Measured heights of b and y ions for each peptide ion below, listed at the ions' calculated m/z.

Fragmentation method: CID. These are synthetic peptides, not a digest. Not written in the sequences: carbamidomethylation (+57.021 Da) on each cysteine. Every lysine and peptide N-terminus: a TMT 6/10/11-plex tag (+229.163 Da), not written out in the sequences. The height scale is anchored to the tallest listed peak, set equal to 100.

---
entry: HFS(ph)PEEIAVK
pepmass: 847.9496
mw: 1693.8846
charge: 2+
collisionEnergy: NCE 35
ms2:
- [367.229, 8, "b1"]
- [376.276, 36, "y1"]
- [459.279, 88, "y6²⁺"]
- [475.344, 9, "y2"]
- [507.805, 1, "y7²⁺"]
- [514.298, 8, "b2"]
- [518.721, 6, "b6²⁺"]
- [546.381, 58, "y3"]
- [575.263, 1, "b7²⁺"]
- [591.304, 2, "y8²⁺"]
- [610.781, 2, "b8²⁺"]
- [659.465, 35, "y4"]
- [660.315, 12, "b9²⁺"]
- [681.296, 3, "b3"]
- [788.508, 11, "y5"]
- [907.391, 3, "b5"]
- [917.551, 2, "y6"]
- [1014.603, 100, "y7"]
- [1036.434, 7, "b6"]
- [1149.518, 5, "b7"]
- [1181.602, 5, "y8"]
- [1220.555, 5, "b8"]
- [1319.623, 12, "b9"]
- [1328.670, 4, "y9"]

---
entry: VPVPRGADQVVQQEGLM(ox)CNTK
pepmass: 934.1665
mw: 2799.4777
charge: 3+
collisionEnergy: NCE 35
ms2:
- [329.239, 24, "b1"]
- [376.276, 10, "y1"]
- [477.323, 7, "y2"]
- [511.303, 79, "b8²⁺"]
- [525.360, 10, "b3"]
- [575.333, 7, "b9²⁺"]
- [591.366, 7, "y3"]
- [624.867, 10, "b10²⁺"]
- [674.401, 17, "b11²⁺"]
- [738.430, 17, "b12²⁺"]
- [751.397, 17, "y4"]
- [778.514, 3, "b5"]
- [802.460, 21, "b13²⁺"]
- [835.535, 10, "b6"]
- [866.981, 28, "b14²⁺"]
- [890.450, 7, "y13²⁺"]
- [895.492, 21, "b15²⁺"]
- [898.432, 28, "y5"]
- [906.572, 24, "b7"]
- [952.034, 24, "b16²⁺"]
- [1021.599, 7, "b8"]
- [1025.551, 7, "b17²⁺"]
- [1068.538, 17, "y7"]
- [1105.567, 3, "b18²⁺"]
- [1138.570, 10, "y18²⁺"]
- [1162.588, 7, "b19²⁺"]
- [1197.581, 10, "y8"]
- [1236.630, 100, "y20²⁺"]
- [1248.726, 3, "b10"]
- [1325.639, 3, "y9"]
- [1347.795, 7, "b11"]
- [1453.698, 3, "y10"]
- [1475.853, 3, "b12"]
- [1779.893, 10, "y13"]

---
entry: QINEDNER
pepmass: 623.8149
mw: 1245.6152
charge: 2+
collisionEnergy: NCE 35
ms2:
- [304.162, 3, "y2"]
- [331.641, 1, "y5²⁺"]
- [358.229, 21, "b1"]
- [418.204, 78, "y3"]
- [445.204, 1, "y7²⁺"]
- [471.313, 22, "b2"]
- [533.231, 22, "y4"]
- [585.356, 11, "b3"]
- [662.274, 3, "y5"]
- [714.398, 26, "b4"]
- [776.317, 11, "y6"]
- [829.425, 100, "b5"]
- [889.401, 21, "y7"]
- [943.468, 13, "b6"]
- [1072.511, 26, "b7"]